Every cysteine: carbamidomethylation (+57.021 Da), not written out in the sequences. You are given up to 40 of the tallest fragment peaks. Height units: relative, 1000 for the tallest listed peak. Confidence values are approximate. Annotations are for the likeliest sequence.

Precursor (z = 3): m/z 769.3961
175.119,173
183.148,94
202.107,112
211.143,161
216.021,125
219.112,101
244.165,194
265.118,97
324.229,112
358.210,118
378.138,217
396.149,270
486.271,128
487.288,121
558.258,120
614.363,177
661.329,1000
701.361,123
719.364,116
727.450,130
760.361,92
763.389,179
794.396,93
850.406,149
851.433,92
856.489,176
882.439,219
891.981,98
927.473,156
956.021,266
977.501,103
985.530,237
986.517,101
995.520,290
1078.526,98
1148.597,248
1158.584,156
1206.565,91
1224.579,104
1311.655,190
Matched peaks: y(2) (244.165) | y(3) (358.210) | y(4) (486.271) | y(5) (614.363) | y(6) (727.450) | y(7) (856.489) | y(8) (985.530) | y(9) (1148.597) | y(10) (1311.655) | y(12)^2 (794.396) | y(15)^2 (956.021) | b(3) (396.149) | b(6) (719.364) | b(7) (882.439) | b(8) (995.520) | b(9) (1158.584) | b(10)^2 (661.329) | b(3)-H2O (378.138) | b(6)-H2O (701.361) | b(8)-H2O (977.501) | precursor-H2O^3 (763.389) | internal PL-CO (183.148) | internal PL (211.143) | internal PLL (324.229) | internal PLLY (487.288)
Top candidate: EEHPLLYLYYEELKQNPK
Assignment confidence: secure, 99%
Formula: C108H160N24O32; Calculated monoisotopic mass: 2305.1630 Da; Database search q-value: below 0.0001; Observed mass: 2305.166 Da

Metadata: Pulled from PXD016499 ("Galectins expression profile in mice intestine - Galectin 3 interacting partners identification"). Sample origin: Mus musculus. Sample details: strain: C57BL/6; material: jejunum enterocytes. enzyme=trypsin. These are HCD spectra.